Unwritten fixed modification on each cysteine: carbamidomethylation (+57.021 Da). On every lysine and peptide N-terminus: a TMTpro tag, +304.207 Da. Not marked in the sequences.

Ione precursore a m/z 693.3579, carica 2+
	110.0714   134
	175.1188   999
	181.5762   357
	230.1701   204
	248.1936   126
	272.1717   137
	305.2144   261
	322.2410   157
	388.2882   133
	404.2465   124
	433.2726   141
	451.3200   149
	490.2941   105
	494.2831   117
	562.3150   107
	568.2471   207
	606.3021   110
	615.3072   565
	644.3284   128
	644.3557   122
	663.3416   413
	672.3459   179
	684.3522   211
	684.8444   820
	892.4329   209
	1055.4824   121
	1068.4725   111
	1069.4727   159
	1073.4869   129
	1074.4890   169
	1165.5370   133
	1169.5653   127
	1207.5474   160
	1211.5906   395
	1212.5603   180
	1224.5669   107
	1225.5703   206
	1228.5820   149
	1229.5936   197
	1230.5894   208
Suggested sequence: QESNEYRR
Reliability: 99%
Alternative assignments: n/a
Modified residues: only the fixed ones
Molecular formula: C51[13C]7H93N17[15N]2O20
Monoisotopic mass: 1384.7020 Da
Precursor mass error: -0.5 ppm
Share of listed intensity explained: 38%
Bonds covered: 4 of 7
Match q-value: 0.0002
Protein's organism: Mus musculus
Neutral mass: 1384.701 Da
Residues whose order the peaks leave open: S3-E5, Y6-R7
Fragment annotation: y1 (175.1188); y3 (494.2831); b1 (433.2726); b2 (562.3150); b5 (892.4329); b7 (1211.5906); b7(2+) (606.3021); precursor-H2O(2+) (684.3522); precursor-NH3(2+) (684.8444); whole tag (305.2144)

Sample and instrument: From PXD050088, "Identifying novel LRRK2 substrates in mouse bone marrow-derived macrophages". This sample is of Mus musculus origin. The study asks how the Parkinson's disease-linked LRRK2 G2019S variant, and a kinase-dead D1994A mutant, change LRRK2 substrate phosphorylation in mouse bone marrow-derived macrophages after lysosomal damage. Wild-type and mutant macrophages, untreated or treated with LLOMe, were compared by TMTpro 16-plex proteomics and phosphoproteomics with four replicates per condition. Sample conditions: material: bone marrow-derived macrophages. The proteins were cleaved with trypsin. Mass spectrometer: Orbitrap Eclipse. Fragmentation method: HCD.